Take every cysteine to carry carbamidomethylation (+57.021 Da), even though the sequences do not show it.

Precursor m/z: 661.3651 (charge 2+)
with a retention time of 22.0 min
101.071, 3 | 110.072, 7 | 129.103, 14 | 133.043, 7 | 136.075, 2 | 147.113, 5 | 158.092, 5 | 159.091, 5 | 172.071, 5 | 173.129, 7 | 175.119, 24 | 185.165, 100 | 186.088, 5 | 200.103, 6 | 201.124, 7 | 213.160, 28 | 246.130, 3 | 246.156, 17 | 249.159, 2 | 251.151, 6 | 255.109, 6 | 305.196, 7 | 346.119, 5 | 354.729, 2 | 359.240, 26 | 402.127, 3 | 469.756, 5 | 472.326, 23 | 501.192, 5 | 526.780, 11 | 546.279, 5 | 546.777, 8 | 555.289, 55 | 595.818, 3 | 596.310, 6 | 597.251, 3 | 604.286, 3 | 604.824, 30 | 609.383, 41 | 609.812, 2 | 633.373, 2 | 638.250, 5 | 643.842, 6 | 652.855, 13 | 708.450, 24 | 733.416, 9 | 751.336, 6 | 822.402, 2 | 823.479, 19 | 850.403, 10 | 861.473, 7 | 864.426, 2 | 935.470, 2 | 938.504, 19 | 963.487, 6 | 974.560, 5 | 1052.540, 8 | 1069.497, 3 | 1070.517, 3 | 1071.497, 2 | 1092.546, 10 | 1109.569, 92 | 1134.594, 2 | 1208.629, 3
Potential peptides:
  LVGNDDVHIIAR - confident
Modified residues: none
Calculated mass: 1320.7150 Da
Error: +0.5 ppm
Cleavages seen: 11 of 11
Organism: Homo sapiens
Fragment ions: 185.165 a2; 1109.569 y10; 555.289 y10(2+); 609.383 y5; 604.824 y11(2+); 213.160 b2; 359.240 y3; 175.119 y1; 708.450 y6; 472.326 y4; 823.479 y7; 938.504 y8; 246.156 y2; 652.855 parent-NH3(2+); 526.780 y9(2+); 850.403 b8; 1092.546 y10-NH3; 1052.540 y9; 546.777 y10-NH3(2+); 110.072 imm(H); 963.487 b9; 251.151 int(HI); 596.310 y11-NH3(2+); 172.071 int(GN); 469.756 y8(2+); 546.279 y10-H2O(2+); 158.092 y1-NH3; 597.251 b6-NH3; 595.818 y11-H2O(2+); 1208.629 y11; 402.127 int(GNDD); 354.729 y6(2+)

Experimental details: Taxon: Homo sapiens. Experimental condition: run type: fraction series; strain: MHCC97H; material: cells; health: hepatocellular carcinoma; method: Q Exactive, data-dependent LC-MS/MS; fraction: fraction 4. Spectra were acquired by HCD fragmentation.